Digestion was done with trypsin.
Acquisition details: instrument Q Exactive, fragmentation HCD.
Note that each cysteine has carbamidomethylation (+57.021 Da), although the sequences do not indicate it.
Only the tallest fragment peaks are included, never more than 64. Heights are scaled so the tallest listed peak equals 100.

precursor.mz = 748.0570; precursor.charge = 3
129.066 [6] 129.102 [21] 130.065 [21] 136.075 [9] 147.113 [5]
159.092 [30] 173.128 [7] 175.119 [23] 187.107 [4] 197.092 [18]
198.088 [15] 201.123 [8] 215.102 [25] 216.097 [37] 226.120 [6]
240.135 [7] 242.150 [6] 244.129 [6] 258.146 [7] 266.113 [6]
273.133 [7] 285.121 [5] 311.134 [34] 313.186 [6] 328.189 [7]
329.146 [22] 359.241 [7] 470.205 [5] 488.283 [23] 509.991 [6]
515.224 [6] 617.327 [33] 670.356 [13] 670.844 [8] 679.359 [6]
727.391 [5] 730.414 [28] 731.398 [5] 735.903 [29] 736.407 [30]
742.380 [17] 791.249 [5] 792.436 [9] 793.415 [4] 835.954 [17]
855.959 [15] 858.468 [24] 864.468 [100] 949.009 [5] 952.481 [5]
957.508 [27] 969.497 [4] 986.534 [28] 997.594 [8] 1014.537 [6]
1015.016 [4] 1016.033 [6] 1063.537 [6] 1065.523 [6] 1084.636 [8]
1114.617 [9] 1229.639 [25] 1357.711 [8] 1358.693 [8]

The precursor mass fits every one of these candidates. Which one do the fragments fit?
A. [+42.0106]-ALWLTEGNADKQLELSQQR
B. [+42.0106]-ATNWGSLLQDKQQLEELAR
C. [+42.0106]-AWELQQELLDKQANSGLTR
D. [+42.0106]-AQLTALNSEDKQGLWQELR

Best fit: B
Matched b and y ions stand at 1 for A, 20 for B, 1 for C and 2 for D.

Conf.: 0.99
Fragment matches: 175.12 -> y1, 359.24 -> y3, 488.28 -> y4, 617.33 -> y5, 730.41 -> y6, 858.47 -> y7, 986.53 -> y8, 1114.62 -> y9, 1229.64 -> y10, 1357.71 -> y11, 679.36 -> y11 2+, 735.90 -> y12 2+, 792.44 -> y13 2+, 835.95 -> y14 2+, 864.47 -> y15 2+, 957.51 -> y16 2+, 1014.54 -> y17 2+, 215.10 -> b2, 329.15 -> b3, 515.22 -> b4, 969.50 -> y8-NH3, 670.36 -> y11-H2O 2+, 670.84 -> y11-NH3 2+, 727.39 -> y12-NH3 2+, 855.96 -> y15-NH3 2+, 949.01 -> y16-NH3 2+, 197.09 -> b2-H2O, 311.13 -> b3-H2O, 187.11 -> a2, 742.38 -> p-NH3 3+, 173.13 -> int SL-CO, 198.09 -> int TN-H2O, 201.12 -> int SL, 216.10 -> int TN, 240.14 -> int GSL-H2O, 242.15 -> int LQ, 244.13 -> int DK, 258.15 -> int GSL, 159.09 -> immonium W, 736.41 -> y12 2+ isotope